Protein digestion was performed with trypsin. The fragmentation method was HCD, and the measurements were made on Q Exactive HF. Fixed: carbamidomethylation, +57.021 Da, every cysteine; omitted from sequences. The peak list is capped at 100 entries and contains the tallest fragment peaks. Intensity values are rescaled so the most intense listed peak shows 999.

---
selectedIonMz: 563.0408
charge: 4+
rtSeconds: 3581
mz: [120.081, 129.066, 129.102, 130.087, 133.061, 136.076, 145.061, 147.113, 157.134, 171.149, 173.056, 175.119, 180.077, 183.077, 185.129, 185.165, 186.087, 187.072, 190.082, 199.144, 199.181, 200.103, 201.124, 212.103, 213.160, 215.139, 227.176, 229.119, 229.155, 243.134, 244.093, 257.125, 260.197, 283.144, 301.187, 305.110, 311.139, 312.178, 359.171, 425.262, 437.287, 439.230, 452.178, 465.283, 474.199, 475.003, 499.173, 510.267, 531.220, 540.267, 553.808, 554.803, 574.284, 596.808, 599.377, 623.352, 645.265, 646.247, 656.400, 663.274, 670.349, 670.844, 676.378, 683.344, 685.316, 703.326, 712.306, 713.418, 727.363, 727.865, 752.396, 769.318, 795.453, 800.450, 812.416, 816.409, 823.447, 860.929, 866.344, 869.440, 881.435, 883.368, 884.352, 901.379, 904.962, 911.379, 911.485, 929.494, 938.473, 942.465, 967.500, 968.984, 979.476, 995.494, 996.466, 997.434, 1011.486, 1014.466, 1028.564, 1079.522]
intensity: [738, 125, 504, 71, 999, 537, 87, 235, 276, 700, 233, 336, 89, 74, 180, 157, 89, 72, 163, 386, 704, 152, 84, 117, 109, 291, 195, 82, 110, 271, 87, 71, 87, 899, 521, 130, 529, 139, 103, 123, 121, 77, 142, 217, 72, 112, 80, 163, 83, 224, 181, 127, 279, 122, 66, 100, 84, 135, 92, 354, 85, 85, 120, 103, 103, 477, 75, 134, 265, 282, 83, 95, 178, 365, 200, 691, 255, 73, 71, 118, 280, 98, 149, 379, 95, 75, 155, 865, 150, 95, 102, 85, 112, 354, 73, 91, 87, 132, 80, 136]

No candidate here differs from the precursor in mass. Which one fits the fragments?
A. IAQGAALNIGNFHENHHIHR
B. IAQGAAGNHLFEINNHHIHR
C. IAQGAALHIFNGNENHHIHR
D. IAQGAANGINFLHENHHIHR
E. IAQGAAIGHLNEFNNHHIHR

D
Matched b and y ion counts: 10 for A, 8 for B, 8 for C, 14 for D and 7 for E.

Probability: 99%
Fragment assignments: 120.081 imm(F), 175.119 y1, 727.865 y11 2+ isotope, 157.134 a2, 727.363 y11 2+, 540.267 y8 2+, 812.416 y13 2+, 185.129 b2, 312.178 y2, 1079.522 y8, 425.262 y3, 596.808 y9 2+, 869.440 y14 2+, 683.344 b8, 942.465 y7, 904.962 y15 2+, 968.984 y17 2+, 860.929 y14-NH3 2+